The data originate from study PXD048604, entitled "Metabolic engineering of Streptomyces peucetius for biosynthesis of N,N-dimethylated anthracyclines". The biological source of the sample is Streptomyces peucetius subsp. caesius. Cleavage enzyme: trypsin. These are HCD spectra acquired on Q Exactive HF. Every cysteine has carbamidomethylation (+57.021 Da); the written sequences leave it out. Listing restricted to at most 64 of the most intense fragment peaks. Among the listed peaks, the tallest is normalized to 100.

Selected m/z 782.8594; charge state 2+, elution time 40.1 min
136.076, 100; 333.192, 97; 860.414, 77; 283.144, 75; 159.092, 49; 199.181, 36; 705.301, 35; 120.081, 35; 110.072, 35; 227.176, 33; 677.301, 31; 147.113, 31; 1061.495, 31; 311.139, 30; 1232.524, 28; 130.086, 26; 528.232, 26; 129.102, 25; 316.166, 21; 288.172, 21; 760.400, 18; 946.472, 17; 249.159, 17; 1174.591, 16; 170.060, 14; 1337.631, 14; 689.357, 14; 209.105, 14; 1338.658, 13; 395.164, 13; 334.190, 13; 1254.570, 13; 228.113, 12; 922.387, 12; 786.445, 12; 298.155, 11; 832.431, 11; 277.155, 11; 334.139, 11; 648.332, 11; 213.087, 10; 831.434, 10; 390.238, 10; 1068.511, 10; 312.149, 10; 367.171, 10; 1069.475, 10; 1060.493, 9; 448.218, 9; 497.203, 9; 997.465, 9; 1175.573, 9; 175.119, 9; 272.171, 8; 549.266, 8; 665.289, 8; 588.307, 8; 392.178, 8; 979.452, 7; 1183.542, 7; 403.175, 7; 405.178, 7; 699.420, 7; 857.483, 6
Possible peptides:
- YFADAHPDVTDWK (0.99)
PTMs: none
Molecular formula: C73H97N17O22
Precursor mass error: +3.1 ppm
Matched intensity: 65%
Bonds covered: 10 of 12
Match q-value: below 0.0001
Protein's organism: Streptomyces peucetius
Measured neutral mass: 1563.704 Da
Peak assignments: 110.072 Imm-H; 120.081 Imm-F; 129.102 y1-H2O; 130.086 y1-NH3; 136.076 Imm-Y; 147.113 y1; 159.092 Imm-W; 209.105 int(AH); 213.087 int(PD); 283.144 a2; 311.139 b2; 316.166 y2-NH3; 333.192 y2; 334.139 int(FAD); 395.164 int(ADAH); 405.178 int(FADA); 448.218 y3; 497.203 b4; 528.232 int(PDVTD); 549.266 y4; 648.332 y5; 677.301 a6; 705.301 b6; 860.414 y7; 997.465 y8; 1068.511 y9; 1183.542 y10; 1232.524 b11; 1254.570 y11
Apparently also in the isolation window: LIYLDNAATSQTPR, 2+, precursor 781.91. Ions: 175.119 y1; 227.176 b2; 272.171 y2; 390.238 b3; 588.307 y5; 689.357 y6; 760.400 y7; 831.434 y8